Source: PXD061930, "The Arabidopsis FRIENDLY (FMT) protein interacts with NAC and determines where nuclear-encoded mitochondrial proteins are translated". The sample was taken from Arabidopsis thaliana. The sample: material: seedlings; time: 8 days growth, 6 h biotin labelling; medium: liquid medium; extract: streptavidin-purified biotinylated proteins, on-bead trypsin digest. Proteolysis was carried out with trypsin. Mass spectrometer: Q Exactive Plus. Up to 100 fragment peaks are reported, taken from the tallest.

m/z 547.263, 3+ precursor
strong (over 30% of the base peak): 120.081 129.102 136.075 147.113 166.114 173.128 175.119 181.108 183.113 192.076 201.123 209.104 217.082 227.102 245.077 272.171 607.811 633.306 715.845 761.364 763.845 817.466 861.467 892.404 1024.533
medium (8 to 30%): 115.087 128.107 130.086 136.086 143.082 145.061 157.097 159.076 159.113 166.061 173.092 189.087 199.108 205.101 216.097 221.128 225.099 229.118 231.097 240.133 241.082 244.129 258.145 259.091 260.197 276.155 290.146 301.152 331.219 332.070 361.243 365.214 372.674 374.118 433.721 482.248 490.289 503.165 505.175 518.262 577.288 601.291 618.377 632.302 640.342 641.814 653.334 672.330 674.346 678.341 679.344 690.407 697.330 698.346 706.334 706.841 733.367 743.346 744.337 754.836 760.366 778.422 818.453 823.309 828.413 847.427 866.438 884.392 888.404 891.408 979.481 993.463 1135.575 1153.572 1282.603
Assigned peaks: 147.113: y_1 +K, 260.197: y_2 +I, 361.243: y_3 +T, 490.289: y_4 +E, 618.377: y_5 +K, 861.467: y_7 +DQ, 1024.533: y_8 +Y, 1153.572: y_9 +E, 577.288: y_9 2+, 1282.603: y_10 +E, 641.814: y_10 2+, 706.334: y_11 2+ +E, 763.845: y_12 2+ +D, 229.118: b_2 +ID, 129.102: y_1-H2O, 130.086: y_1-NH3, 365.214: y_6-NH3 2+, 1135.575: y_9-H2O, 633.306: y_10-NH3 2+, 697.330: y_11-H2O 2+, 754.836: y_12-H2O 2+, 201.123: a_2, 374.118: internal-DEE, 503.165: internal-DEEE, 136.075: imm. Y
Top candidate: IDEEEYDQKETIK
Confidence: 0.99
Mods: none; Matched intensity: 29%; Bonds covered: 11 of 12; From protein: AT3g49800/T16K5_150 (T16K5.150, Q9M2X8); Location: 14-26; Taxon: Arabidopsis thaliana; Observed mass: 1638.767 Da